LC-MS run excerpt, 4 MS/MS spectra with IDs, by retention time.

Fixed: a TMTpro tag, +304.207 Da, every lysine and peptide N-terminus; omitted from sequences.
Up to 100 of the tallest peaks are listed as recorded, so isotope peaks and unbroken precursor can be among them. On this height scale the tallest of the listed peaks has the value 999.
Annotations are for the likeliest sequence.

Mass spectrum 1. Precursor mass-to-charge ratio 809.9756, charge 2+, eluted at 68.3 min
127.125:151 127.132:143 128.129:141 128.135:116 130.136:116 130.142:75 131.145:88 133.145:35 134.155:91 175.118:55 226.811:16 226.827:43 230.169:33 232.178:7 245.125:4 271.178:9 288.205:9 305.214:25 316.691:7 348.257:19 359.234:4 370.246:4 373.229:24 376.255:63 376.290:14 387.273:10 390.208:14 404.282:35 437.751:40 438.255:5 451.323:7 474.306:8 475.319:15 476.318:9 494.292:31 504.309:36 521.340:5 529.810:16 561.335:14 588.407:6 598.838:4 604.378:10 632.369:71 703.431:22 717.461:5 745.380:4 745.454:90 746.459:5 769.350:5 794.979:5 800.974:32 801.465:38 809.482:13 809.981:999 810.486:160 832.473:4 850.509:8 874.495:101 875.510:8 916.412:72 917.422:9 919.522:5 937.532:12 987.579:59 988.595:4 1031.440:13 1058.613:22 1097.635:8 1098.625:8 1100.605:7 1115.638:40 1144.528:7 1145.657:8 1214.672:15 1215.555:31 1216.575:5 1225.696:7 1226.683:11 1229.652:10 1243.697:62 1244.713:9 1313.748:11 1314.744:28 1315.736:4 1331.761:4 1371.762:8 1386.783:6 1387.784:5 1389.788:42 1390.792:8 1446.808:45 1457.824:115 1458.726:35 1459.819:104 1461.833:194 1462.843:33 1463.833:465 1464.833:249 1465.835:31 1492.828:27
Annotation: reporter ion 127.125; reporter ion 127.132; reporter ion 128.129; reporter ion 128.135; reporter ion 130.136; reporter ion 130.142; reporter ion 131.145; reporter ion 133.145; reporter ion 134.155; y1 175.118; y2-NH3 271.178; y2 288.205; tag ion 305.214; y6^2+ 316.691; a1 348.257; y3-NH3 370.246; y7^2+ 373.229; b1 376.255; y3 387.273; y8^2+ 437.751; y8^2+ M+1 438.255; y4 474.306; y9^2+ 494.292; b2 504.309; y5 561.335; a3 604.378; b3 632.369; a4 717.461; b4 745.454; b4 M+1 746.459; precursor-H2O^2+ 800.974; precursor-NH3^2+ 801.465; precursor^2+ 809.981; precursor^2+ M+1 810.486; b5 874.495; b6 987.579; b7 1058.613; y10-H2O 1097.635; y10-NH3 1098.625; y10 1115.638; b8 1145.657; b9-H2O 1214.672; y11-H2O 1225.696; y11-NH3 1226.683; y11 1243.697; b10-H2O 1313.748; b10-NH3 1314.744; b10-NH3 M+1 1315.736; b10 1331.761
Rank 1: AQQIELASSVIR, 99%
Intensity explained: 63%; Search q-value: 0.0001

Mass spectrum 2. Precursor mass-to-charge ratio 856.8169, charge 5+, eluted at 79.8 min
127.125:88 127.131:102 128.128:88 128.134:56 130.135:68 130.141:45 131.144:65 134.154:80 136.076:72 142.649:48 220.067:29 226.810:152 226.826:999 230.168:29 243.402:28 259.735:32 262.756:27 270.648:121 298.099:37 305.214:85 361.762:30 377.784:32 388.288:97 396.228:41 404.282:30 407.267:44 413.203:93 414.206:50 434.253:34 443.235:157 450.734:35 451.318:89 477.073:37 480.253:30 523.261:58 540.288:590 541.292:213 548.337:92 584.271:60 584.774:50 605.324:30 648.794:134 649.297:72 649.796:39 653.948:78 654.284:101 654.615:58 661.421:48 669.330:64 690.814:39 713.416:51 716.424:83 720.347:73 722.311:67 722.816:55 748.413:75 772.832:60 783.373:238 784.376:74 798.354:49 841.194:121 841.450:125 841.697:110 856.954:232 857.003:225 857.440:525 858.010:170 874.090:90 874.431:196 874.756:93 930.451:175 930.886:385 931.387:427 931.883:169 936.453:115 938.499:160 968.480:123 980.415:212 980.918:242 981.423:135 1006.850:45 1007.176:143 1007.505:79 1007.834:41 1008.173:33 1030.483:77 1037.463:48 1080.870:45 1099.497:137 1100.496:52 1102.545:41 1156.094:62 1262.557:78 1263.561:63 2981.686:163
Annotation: reporter ion 127.125; reporter ion 127.131; reporter ion 128.128; reporter ion 128.134; reporter ion 130.135; reporter ion 130.141; reporter ion 131.144; reporter ion 134.154; imm. Y 136.076; y5^2+ 270.648; tag ion 305.214; b1 434.253; y4 443.235; y5-NH3 523.261; y5 540.288; y5 M+1 541.292; int DK 548.337; b7^2+ 584.271; b7^2+ M+1 584.774; b3 605.324; b8^2+ 648.794; b8^2+ M+1 649.297; b8^2+ M+2 649.796; int IDK 661.421; y6 669.330; b4 720.347; b9^2+ 722.311; b9^2+ M+1 722.816; b10^2+ 772.832; y7 783.373; y7 M+1 784.376; b17^3+ 874.090; b17^3+ M+1 874.431; b13^2+ 930.886; b13^2+ M+1 931.387; b13^2+ M+2 931.883; b14^2+ 980.415; b14^2+ M+1 980.918; b14^2+ M+2 981.423; b6 1030.483; y10 1099.497; y10 M+1 1100.496; y11 1262.557; y11 M+1 1263.561
Rank 1: EGNDFYHEM(+15.99)TDSNVIDKVSLVYGQMNEPPGNR, 99%
Intensity explained: 50%; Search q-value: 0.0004

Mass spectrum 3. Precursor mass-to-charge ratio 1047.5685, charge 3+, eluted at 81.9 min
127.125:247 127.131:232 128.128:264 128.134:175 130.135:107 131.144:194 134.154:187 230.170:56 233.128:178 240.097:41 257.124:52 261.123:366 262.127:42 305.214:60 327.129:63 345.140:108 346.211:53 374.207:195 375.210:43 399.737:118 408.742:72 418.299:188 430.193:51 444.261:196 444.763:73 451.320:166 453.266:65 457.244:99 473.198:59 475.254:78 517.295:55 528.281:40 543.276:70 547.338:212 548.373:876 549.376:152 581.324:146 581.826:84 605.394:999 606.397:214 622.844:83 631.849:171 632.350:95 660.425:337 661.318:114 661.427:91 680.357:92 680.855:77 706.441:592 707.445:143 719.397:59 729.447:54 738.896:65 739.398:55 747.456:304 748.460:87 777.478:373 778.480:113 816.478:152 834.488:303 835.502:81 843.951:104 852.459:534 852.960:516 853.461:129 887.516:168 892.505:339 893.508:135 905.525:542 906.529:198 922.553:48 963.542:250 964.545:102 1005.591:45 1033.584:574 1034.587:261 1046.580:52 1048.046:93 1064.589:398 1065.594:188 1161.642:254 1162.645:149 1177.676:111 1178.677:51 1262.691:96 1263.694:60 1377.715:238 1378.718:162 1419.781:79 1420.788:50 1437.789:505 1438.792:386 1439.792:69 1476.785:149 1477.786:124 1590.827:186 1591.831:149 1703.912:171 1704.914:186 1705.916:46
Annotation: reporter ion 127.125; reporter ion 127.131; reporter ion 128.128; reporter ion 128.134; reporter ion 130.135; reporter ion 131.144; reporter ion 134.154; int PY-CO 233.128; int QQ 257.124; int PY 261.123; int PY M+1 262.127; tag ion 305.214; int QTD-H2O 327.129; int QTD 345.140; int LPY 374.207; int LPY M+1 375.210; b1 418.299; int TDVN 430.193; y1 451.320; int QQTD 473.198; int PYIT 475.254; b2 547.338; y2 548.373; y2 M+1 549.376; y3 605.394; y3 M+1 606.397; b3 660.425; int PYITAD 661.318; b3 M+1 661.427; y4 706.441; y4 M+1 707.445; y11^2+ 719.397; b4-H2O 729.447; b4 747.456; b4 M+1 748.460; y5 777.478; y5 M+1 778.480; b5-H2O 816.478; b5 834.488; b6-H2O 887.516; y6 892.505; y6 M+1 893.508; b6 905.525; b6 M+1 906.529; y7 963.542; y7 M+1 964.545; a7 1005.591; b7 1033.584; b7 M+1 1034.587; y8 1064.589; y8 M+1 1065.594; b8 1161.642; b8 M+1 1162.645; y9 1177.676; y9 M+1 1178.677; b9 1262.691; b9 M+1 1263.694; b10 1377.715; b10 M+1 1378.718; y11-H2O 1419.781; y11-H2O M+1 1420.788; y11 1437.789; y11 M+1 1438.792; y11 M+2 1439.792; b11 1476.785; b11 M+1 1477.786; b12 1590.827; b12 M+1 1591.831; b13 1703.912; b13 M+1 1704.914; b13 M+2 1705.916
Rank 1: IELSSAQQTDVNLPYITADATGPK, 99%
Intensity explained: 81%; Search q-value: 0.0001

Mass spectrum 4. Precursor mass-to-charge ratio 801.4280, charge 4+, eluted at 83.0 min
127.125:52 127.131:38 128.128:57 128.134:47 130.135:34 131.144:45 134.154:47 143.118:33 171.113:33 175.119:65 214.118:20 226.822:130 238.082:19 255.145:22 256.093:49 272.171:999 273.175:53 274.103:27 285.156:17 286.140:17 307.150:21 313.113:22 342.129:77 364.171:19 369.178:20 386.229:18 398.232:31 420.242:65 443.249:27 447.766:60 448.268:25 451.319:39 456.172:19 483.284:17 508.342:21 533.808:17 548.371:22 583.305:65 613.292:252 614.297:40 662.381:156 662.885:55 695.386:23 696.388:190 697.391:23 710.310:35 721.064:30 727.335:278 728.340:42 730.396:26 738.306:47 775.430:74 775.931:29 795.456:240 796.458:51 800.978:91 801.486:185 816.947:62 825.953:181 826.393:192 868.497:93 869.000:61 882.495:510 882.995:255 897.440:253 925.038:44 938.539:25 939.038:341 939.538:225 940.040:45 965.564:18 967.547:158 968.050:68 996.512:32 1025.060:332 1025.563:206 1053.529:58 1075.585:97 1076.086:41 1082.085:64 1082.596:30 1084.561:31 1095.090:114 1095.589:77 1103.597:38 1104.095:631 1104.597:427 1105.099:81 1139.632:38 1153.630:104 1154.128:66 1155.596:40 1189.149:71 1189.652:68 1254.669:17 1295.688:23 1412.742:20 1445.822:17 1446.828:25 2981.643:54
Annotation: reporter ion 127.125; reporter ion 127.131; reporter ion 128.128; reporter ion 128.134; reporter ion 130.135; reporter ion 131.144; reporter ion 134.154; int VA-CO 143.118; int VA 171.113; y1 175.119; int VN 214.118; y2-NH3 255.145; int GDT-H2O 256.093; y2 272.171; y2 M+1 273.175; int GDT 274.103; int AVN 285.156; int LGD 286.140; y5^2+ 307.150; int PED 342.129; y6^2+ 364.171; b1 420.242; int NPED 456.172; b2 583.305; y5 613.292; y5 M+1 614.297; b9^2+ 662.381; b9^2+ M+1 662.885; b3 696.388; b3 M+1 697.391; y6-NH3 710.310; y6 727.335; y6 M+1 728.340; b11^2+ 775.430; b11^2+ M+1 775.931; b4 795.456; b4 M+1 796.458; b12-H2O^2+ 816.947; b12^2+ 825.953; b13^2+ 882.495; b13^2+ M+1 882.995; y8 897.440; b14^2+ 939.038; b14^2+ M+1 939.538; b14^2+ M+2 940.040; b6 965.564; b15^2+ 967.547; b15^2+ M+1 968.050; y9 996.512; b16^2+ 1025.060; b16^2+ M+1 1025.563; y10 1053.529; b17^2+ 1075.585; b17^2+ M+1 1076.086; b18-H2O^2+ 1095.090; b18-H2O^2+ M+1 1095.589; b18^2+ 1104.095; b18^2+ M+1 1104.597; b18^2+ M+2 1105.099; b19^2+ 1153.630; b19^2+ M+1 1154.128; b20^2+ 1189.149; b20^2+ M+1 1189.652
Rank 1: DYLVVATTRPETLLGDTGVAVNPEDPR, 99%
Intensity explained: 82%; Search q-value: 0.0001

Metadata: The proteins underwent trypsin digestion. The data come from Orbitrap Fusion Lumos.